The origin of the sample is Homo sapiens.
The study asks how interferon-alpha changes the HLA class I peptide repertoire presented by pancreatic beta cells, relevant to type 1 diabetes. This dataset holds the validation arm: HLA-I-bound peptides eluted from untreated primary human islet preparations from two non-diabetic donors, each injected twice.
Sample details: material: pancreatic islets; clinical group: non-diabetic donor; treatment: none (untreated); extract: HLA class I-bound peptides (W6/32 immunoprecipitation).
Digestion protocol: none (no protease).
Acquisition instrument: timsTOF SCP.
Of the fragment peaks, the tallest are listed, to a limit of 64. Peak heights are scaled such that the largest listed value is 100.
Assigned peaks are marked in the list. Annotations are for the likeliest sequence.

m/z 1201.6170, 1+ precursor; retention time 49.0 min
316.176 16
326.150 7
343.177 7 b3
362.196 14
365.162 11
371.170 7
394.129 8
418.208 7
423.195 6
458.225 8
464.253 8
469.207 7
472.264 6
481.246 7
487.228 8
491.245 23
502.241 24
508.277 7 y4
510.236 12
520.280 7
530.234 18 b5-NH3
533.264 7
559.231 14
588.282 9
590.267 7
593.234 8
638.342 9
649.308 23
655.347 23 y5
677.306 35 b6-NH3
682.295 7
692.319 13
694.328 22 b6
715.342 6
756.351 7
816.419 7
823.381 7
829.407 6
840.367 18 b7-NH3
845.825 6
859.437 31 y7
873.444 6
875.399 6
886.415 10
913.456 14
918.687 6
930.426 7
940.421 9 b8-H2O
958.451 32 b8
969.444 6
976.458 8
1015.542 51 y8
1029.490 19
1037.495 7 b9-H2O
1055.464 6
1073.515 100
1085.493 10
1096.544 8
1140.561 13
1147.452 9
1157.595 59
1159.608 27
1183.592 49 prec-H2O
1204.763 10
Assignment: GERGFFYTPK (prob. 99%)
Mods: none | Calculated mass: 1200.5928 Da | Error: +14.1 ppm | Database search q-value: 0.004